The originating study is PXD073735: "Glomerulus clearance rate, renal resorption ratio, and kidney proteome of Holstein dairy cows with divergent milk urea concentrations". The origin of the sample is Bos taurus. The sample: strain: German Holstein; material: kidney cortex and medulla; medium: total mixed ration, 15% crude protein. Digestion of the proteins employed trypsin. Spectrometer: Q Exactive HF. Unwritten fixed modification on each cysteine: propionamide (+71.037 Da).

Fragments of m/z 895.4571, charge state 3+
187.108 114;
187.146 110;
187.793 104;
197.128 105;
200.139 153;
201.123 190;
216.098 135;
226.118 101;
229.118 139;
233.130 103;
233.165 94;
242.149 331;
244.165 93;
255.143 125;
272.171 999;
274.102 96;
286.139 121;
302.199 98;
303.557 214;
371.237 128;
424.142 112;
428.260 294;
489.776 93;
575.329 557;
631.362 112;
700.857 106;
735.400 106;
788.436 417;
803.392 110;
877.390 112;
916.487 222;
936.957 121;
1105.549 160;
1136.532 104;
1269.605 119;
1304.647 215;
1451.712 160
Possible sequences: {"GIAVDPTVGYLFFSDWQNVFGVPR": "90%"}
Modifications: none
Formula: C128H182N30O34
Monoisotopic mass: 2683.3435 Da
Precursor error: +2.2 ppm
Backbone bonds with an ion: 9 of 23
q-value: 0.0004
Taxon: Bos taurus
Precursor neutral mass: 2683.349 Da
Order not fixed by the main ion series: G1-A3, V4-F12, S14-W16, N18-V19, P23-R24
Labelled peaks: 197.128 -> int. VP, 201.123 -> int. TV, 242.149 -> b3, 255.143 -> y2-NH3, 272.171 -> y2, 286.139 -> int. AVD, 371.237 -> y3, 428.260 -> y4, 575.329 -> y5, 735.400 -> b8-H2O, 788.436 -> y7, 916.487 -> y8, 1304.647 -> y11, 1451.712 -> y12